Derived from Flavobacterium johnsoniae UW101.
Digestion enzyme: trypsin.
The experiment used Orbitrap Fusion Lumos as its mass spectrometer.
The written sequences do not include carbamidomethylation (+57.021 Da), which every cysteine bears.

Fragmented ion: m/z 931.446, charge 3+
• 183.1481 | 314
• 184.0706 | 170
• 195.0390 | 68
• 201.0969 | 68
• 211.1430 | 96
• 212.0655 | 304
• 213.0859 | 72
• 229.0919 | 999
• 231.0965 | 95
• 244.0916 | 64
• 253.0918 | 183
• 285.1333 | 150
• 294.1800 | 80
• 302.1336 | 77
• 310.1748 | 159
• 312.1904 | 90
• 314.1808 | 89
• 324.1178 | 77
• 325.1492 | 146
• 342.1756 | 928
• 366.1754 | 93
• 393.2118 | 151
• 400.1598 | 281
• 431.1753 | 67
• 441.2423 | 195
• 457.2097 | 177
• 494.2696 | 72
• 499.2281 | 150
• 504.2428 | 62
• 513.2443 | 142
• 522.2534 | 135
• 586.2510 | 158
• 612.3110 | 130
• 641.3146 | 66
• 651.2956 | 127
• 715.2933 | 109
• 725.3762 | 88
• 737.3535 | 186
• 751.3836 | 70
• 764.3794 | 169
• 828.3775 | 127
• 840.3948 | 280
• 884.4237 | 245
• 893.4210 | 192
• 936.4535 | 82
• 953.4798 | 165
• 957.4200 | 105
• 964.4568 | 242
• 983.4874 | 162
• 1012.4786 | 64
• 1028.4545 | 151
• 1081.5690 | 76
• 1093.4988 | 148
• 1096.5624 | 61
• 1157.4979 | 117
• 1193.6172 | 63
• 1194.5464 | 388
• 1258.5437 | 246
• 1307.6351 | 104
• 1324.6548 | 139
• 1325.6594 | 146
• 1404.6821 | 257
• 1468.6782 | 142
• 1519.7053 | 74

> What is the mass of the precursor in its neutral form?
The m/z less the proton mass (1.00728), all multiplied by 3, is 2791.316 Da.

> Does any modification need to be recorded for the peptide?
Reportable modification: yes; oxidation on M21.

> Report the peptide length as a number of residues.
23 amino acid residues.

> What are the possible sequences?
NNLVFHDIKQDPITEAELEEM[+15.9949]YK - 99%

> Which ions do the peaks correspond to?
183.1481 is internal PI-CO; 201.0969 is a2; 211.1430 is internal PI; 212.0655 is b2-NH3; 213.0859 is internal DP; 229.0919 is b2; 231.0965 is internal TE; 244.0916 is internal QD; 253.0918 is internal HD; 285.1333 is internal FH; 294.1800 is internal PIT-H2O; 302.1336 is internal TEA; 310.1748 is y2; 312.1904 is internal PIT; 314.1808 is a3; 325.1492 is b3-NH3; 342.1756 is b3; 366.1754 is internal HDI; 393.2118 is y3-CH4SO; 400.1598 is internal FHD; 431.1753 is internal TEAE; 441.2423 is b4; 457.2097 is y3; 494.2696 is internal HDIK; 499.2281 is internal VFHD; 513.2443 is internal FHDI; 522.2534 is y4-CH4SO; 586.2510 is y4; 641.3146 is internal PITEAE; 651.2956 is y5-CH4SO; 715.2933 is y5; 725.3762 is b6; 764.3794 is y6-CH4SO; 828.3775 is y6; 840.3948 is b7; 893.4210 is y7-CH4SO; 936.4535 is b8-NH3; 953.4798 is b8; 957.4200 is y7; 964.4568 is y8-CH4SO; 1028.4545 is y8; 1081.5690 is b9; 1093.4988 is y9-CH4SO; 1157.4979 is y9; 1194.5464 is y10-CH4SO; 1258.5437 is y10; 1307.6351 is b11-NH3; 1324.6548 is b11; 1325.6594 is b11 isotope; 1404.6821 is b12-NH3; 1468.6782 is y12; 1519.7053 is y13-CH4SO

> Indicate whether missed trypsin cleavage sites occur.
1, after K9.

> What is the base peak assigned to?
The peak at m/z 229.0919 belongs to b2, i.e. the first 2 residues (NN), charge 1+.

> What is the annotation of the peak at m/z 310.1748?
That peak, m/z 310.1748, is y2: the last 2 residues (YK), charge 1+.